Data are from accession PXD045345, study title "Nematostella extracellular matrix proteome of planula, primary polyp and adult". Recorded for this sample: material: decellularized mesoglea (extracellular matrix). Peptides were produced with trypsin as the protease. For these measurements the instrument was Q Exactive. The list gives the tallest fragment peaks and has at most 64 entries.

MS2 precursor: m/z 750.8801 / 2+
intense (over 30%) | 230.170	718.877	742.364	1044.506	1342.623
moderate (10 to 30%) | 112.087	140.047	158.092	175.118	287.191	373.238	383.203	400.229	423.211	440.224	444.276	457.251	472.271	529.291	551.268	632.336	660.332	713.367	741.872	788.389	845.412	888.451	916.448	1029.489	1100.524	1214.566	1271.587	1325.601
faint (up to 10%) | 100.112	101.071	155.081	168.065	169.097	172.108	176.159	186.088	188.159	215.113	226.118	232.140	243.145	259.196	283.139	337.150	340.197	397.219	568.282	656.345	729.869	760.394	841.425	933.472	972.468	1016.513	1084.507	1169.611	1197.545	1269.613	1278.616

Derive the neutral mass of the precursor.
1499.746 Da, found by subtracting 1.00728 from the m/z and multiplying the difference by 2.

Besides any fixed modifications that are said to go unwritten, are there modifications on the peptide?
Yes. Present: a TMT 6/10/11-plex tag on the N-terminus.

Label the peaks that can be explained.
175.118 [y1 +R], 232.140 [y2 +G], 400.229 [y4 +PA], 457.251 [y5 +G], 656.345 [y7 +AQ], 713.367 [y8 +G], 841.425 [y9 +Q], 972.468 [y10 +M], 1029.489 [y11 +G], 1100.524 [y12 +A], 1214.566 [y13 +N], 287.191 [b1 +[+229.1629]-G], 472.271 [b3 +NA], 529.291 [b4 +G], 660.332 [b5 +M], 788.389 [b6 +Q], 845.412 [b7 +G], 916.448 [b8 +A], 1044.506 [b9 +Q], 1269.613 [b12 +GPA], 158.092 [y1-NH3], 215.113 [y2-NH3], 383.203 [y4-NH3], 440.224 [y5-NH3], 568.282 [y6-NH3], 1197.545 [y13-NH3], 1084.507 [b10-NH3], 259.196 [a1], 373.238 [a2], 444.276 [a3], 632.336 [a5], 760.394 [a6], 888.451 [a8], 1016.513 [a9], 741.872 [precursor-H2O++], 742.364 [precursor-NH3++], 155.081 [internal GP], 169.097 [internal PA], 186.088 [internal NA], 226.118 [internal GPA], 283.139 [internal QGP], 101.071 [immonium Q], 112.087 [immonium R-NH3], 230.170 [whole tag]

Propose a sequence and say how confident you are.
* [+229.1629]-GNAGMQGAQGPAGR (0.99)

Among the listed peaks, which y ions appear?
y1, y2, y4, y5, y7, y8, y9, y10, y11, y12 and y13.

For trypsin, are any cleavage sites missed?
No.